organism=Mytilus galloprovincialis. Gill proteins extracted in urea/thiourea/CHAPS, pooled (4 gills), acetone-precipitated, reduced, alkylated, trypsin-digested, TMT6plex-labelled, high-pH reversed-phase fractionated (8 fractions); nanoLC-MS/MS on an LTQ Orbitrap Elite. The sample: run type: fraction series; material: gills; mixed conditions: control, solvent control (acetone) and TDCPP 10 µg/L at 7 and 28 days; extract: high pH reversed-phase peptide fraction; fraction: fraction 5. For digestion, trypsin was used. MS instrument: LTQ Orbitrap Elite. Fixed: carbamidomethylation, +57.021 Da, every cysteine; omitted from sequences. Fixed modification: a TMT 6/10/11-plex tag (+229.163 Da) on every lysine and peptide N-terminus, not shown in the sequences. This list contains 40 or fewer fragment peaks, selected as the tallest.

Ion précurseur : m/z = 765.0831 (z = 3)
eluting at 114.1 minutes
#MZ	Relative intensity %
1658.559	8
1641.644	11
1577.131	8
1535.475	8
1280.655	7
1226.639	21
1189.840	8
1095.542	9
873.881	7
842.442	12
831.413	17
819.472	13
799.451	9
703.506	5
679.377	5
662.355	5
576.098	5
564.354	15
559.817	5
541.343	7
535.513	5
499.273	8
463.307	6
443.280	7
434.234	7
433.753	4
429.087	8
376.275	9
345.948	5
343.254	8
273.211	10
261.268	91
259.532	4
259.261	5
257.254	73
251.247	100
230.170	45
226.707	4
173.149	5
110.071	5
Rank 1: AM[+15.9949]DFKGEVVYDTSK
Confidence: 90%
Close rivals: none
Monoisotopic mass: 2292.2280 Da; Error: -0.2 ppm; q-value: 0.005; Protein: GDP-L-fucose synthase (MGAL_10B027456, A0A8B6CCQ1); Observed mass: 2292.227 Da; Residues whose order the peaks leave open: A1-K5, G6-V9
Annotated peaks: 376.275: y(1), 463.307: y(2), 564.354: y(3), 679.377: y(4), 842.442: y(5), 1226.639: y(9), 662.355: y(4)-NH3, 499.273: b(3)-CH4SO, 273.211: a(1), 230.170: intact tag